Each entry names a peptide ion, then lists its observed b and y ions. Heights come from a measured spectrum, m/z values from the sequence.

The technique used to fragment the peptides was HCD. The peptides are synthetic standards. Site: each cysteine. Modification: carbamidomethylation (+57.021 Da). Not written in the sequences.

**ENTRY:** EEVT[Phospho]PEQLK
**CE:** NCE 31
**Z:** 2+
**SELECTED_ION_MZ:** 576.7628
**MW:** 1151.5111
#m/e	RA [%]	label
147.113	19	y1
259.092	30	b2
260.197	11	y2
307.679	9	y5++
358.161	1	b3
388.255	14	y3
447.720	4	y7++
517.298	10	y4
614.351	100	y5
795.365	11	y6
894.433	10	y7
//

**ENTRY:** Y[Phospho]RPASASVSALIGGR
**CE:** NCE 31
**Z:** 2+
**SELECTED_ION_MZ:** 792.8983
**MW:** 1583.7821
#m/e	RA [%]	label
175.119	43	y1
289.162	28	y3
400.138	64	b2
402.246	24	y4
535.737	9	b10++
586.367	9	y6
592.279	10	b11++
593.333	8	y13++
673.399	22	y7
726.297	9	b6
859.500	15	y9
1017.569	29	y11
1070.467	11	b10
1183.551	27	b11
1185.659	100	y13
1296.635	33	b12
//

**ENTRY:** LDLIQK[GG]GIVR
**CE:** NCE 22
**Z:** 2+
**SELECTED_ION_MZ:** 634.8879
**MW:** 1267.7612
#m/e	RA [%]	label
175.119	37	y1
229.118	14	b2
274.187	26	y2
342.202	56	b3
407.748	10	y6++
444.293	42	y4
455.286	24	b4
464.290	25	y7++
520.832	72	y8++
578.346	25	y9++
583.345	13	b5
686.431	34	y5
814.489	100	y6
825.483	21	b6
882.504	6	b7
927.573	39	y7
995.588	15	b8
1094.657	23	b9
//

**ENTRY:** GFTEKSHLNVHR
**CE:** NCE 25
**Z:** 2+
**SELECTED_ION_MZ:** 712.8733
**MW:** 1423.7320
#m/e	RA [%]	label
175.119	50	y1
495.783	25	y8++
525.289	25	y4
610.828	50	y10++
775.432	50	y6
862.464	100	y7
//

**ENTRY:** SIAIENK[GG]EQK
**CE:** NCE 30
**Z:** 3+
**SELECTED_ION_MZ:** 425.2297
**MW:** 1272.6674
#m/e	RA [%]	label
147.113	35	y1
201.123	51	b2
272.160	11	b3
275.171	14	y2
404.214	13	y3
445.222	6	y6++
500.259	7	b8++
501.764	11	y7++
514.287	14	b5
537.283	12	y8++
646.352	15	y4
760.395	46	y5
889.437	100	y6
1002.521	2	y7
//

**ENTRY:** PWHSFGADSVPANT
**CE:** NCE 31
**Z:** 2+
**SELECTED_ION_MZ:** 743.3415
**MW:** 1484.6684
#m/e	RA [%]	label
120.066	3	y1
234.108	29	y2
305.146	5	y3
402.198	100	y4
421.198	11	b3
449.696	3	b8++
493.212	7	b9++
501.267	2	y5
508.230	7	b4
542.746	1	b10++
655.299	5	b5
712.320	3	b6
783.357	11	b7
898.384	12	b8
985.416	18	b9
1084.485	40	b10
1252.575	5	b12
//

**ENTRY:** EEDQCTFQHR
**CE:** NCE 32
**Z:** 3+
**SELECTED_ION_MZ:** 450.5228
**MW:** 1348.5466
#m/e	RA [%]	label
156.593	3	y2++
175.119	58	y1
220.622	1	y3++
259.092	5	b2
294.156	26	y4++
312.178	84	y2
344.680	33	y5++
374.119	2	b3
424.695	64	y6++
440.236	95	y3
488.725	8	y7++
502.178	5	b4
546.238	32	y8++
587.305	100	y4
610.759	3	y9++
688.353	78	y5
848.383	53	y6
//

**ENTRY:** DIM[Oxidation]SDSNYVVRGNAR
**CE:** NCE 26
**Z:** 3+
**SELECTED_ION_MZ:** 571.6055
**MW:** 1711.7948
#m/e	RA [%]	label
229.118	16	b2
336.699	1	y6++
376.154	10	b3
386.233	2	y7++
467.764	2	y8++
524.786	3	y9++
568.302	21	y10++
625.815	21	y11++
669.331	94	y12++
734.330	5	b13++
742.849	100	y13++
//

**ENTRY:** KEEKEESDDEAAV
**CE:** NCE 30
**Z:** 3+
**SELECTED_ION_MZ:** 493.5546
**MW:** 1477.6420
#m/e	RA [%]	label
118.086	100	y1
189.123	44	y2
258.145	4	b2
387.187	15	b3
430.703	4	b7++
488.217	10	b8++
515.282	6	b4
545.730	52	b9++
546.738	6	y10++
610.252	70	b10++
611.260	8	y11++
644.325	11	b5
645.770	78	b11++
681.289	16	b12++
773.368	14	b6
860.400	6	b7
975.427	11	b8
1090.453	4	b9
//